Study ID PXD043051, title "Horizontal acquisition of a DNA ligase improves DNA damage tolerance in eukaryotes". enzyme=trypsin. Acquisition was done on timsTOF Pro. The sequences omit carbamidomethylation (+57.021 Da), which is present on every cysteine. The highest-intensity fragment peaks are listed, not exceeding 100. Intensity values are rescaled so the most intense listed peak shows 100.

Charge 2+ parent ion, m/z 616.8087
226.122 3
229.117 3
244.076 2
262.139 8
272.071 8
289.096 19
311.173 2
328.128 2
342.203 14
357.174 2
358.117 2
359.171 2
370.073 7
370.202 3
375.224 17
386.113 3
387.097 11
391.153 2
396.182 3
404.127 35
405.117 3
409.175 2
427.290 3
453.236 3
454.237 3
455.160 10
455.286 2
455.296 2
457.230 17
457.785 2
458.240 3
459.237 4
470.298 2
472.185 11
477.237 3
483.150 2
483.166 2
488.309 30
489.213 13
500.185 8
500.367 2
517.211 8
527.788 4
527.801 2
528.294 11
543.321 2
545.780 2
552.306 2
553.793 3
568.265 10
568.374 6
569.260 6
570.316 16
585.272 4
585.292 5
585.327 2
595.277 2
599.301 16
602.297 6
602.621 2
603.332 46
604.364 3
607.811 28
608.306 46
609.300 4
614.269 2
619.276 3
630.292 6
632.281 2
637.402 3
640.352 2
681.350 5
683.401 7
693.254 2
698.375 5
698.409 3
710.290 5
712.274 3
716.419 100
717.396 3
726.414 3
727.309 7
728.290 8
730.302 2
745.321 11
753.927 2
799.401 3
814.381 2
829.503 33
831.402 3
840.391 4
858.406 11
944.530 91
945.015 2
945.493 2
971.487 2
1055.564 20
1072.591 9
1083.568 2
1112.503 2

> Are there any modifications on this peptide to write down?
No modifications to list.

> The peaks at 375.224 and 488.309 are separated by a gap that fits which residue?
A difference of 113.085 is observed; it matches leucine or isoleucine (L/I), residue mass 113.084.

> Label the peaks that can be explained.
716.42: y6 | 944.53: y8 | 608.31: parent-17(2+) | 603.33: y5 | 404.13: b3 | 829.50: y7 | 488.31: y4 | 607.81: parent-18(2+) | 1055.56: y9-17 | 289.10: b2 | 457.23: int(DILD) | 375.22: y3 | 342.20: int(DIL) | 489.21: a4 | 745.32: b6 | 387.10: b3-17 | 858.41: b7 | 1072.59: y9 | 262.14: y2 | 728.29: b6-17 | 272.07: b2-17 | 500.19: b4-17 | 517.21: b4 | 727.31: b6-18 | 630.29: b5 | 602.30: a5 | 840.39: b7-18 | 527.79: y9-18(2+) | 698.41: y6-18 | 386.11: b3-18 | 229.12: int(DI) | 455.29: int(ILDL) | 971.49: b8 | 470.30: y4-18 | 357.17: int(QDI) | 585.33: y5-18

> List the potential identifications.
CQDILDLLDK
Conf.: probable, 90%

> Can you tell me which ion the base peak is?
The identity of the m/z 716.419 peak is y6: the last 6 residues (LDLLDK), charge 1+.

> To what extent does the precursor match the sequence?
From the calculated m/z, 616.8132, an error of -7.3 ppm follows.